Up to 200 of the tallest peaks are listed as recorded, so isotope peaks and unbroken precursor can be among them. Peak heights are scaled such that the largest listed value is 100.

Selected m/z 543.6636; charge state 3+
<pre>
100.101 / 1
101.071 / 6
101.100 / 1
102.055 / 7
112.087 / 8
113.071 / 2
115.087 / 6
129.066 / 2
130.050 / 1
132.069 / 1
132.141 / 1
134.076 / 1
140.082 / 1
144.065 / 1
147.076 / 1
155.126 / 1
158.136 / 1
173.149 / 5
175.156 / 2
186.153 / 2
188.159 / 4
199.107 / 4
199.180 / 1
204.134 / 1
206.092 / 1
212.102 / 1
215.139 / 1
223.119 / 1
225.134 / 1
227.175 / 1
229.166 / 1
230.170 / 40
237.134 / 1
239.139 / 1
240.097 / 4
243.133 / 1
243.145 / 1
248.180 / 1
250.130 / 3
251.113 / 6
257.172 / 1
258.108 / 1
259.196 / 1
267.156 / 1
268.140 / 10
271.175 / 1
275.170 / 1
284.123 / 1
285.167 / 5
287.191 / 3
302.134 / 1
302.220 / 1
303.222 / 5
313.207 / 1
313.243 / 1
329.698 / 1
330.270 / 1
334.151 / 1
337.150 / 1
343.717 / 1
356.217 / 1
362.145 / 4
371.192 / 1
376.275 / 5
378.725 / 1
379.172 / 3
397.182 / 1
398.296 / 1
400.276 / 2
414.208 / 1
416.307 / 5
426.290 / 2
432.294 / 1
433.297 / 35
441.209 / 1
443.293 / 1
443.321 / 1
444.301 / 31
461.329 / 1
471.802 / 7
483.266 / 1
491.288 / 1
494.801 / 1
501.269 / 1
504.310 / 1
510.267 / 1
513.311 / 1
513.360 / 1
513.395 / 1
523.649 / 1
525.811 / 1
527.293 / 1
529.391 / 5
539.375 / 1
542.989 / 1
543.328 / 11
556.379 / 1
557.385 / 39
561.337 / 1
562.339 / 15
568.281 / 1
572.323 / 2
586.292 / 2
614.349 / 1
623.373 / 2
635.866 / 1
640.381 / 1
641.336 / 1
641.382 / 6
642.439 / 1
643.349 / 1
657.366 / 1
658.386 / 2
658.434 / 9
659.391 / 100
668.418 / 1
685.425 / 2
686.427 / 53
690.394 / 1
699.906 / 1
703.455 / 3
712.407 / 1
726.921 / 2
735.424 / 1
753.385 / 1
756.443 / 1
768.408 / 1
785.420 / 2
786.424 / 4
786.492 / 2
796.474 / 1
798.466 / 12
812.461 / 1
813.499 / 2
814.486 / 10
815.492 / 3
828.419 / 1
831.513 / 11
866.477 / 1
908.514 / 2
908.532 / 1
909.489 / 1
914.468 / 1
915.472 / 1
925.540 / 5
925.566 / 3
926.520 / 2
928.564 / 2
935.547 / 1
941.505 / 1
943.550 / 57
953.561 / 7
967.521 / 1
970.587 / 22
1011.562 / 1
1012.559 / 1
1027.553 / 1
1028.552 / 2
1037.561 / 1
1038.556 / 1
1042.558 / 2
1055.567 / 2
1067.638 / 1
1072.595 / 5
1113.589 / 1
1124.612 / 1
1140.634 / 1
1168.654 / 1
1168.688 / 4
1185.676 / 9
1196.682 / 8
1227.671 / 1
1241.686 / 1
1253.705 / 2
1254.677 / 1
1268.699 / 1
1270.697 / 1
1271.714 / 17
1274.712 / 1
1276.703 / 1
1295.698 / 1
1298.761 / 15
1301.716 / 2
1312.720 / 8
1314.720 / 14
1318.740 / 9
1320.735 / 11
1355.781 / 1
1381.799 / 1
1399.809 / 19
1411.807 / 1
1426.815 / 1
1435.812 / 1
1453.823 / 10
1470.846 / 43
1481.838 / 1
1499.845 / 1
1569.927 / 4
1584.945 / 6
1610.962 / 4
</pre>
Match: (tmt)-TLLEQRPEGK(tmt)
Certainty: almost certain
Modified residues: a TMT 6/10/11-plex tag on the N-terminus and a TMT 6/10/11-plex tag on K10 | Monoisotopic mass: 1627.9663 Da | Precursor error: +1.6 ppm | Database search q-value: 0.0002 | From protein: L-lactate dehydrogenase 1 (ldh1, P65255)
Matched peaks:
659.391: y4+
943.550: y6+
686.427: b4+
230.170: cleaved tag
557.385: b3+
433.297: y2+
444.301: b2+
970.587: b6+
1298.761: y9+
562.339: y3+
798.466: y5-NH3+
814.486: b5+
658.434: a4+
1185.676: y8+
1196.682: b8+
112.087: immonium R-NH3
102.055: immonium E
953.561: b6-NH3+
101.071: immonium Q
641.382: y4-H2O+
303.222: a1+
925.540: y6-H2O+
529.391: a3+
416.307: a2+
1072.595: y7+
285.167: int(QR)
376.275: y1+
240.097: int(EQ-H2O)
1168.688: a8+
815.492: b5+ isotope
426.290: b2-H2O+
786.492: a5+
1253.705: b9+
926.520: y6-NH3+
1055.567: y7-NH3+
243.133: int(LE)
215.139: int(LE-CO)
227.175: int(LL)
258.108: int(EQ)
1067.638: b7+
284.123: int(PEG)
668.418: b4-H2O+
1168.654: y8-NH3+
371.192: int(LEQ)
199.180: int(LL-CO)
527.293: int(LEQR)
796.474: b5-H2O+
525.811: b7-NH3++
539.375: b3-H2O+
414.208: int(EQR)
356.217: int(LLE)
257.172: int(QR-CO)

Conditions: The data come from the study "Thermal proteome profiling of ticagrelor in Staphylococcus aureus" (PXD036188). The sample was prepared from Staphylococcus aureus. Conditions of this sample: tmt mix: ticagrelor doses and temperatures (2D thermal proteome profiling). Enzyme used for proteolysis: trypsin. Data acquired on Q Exactive.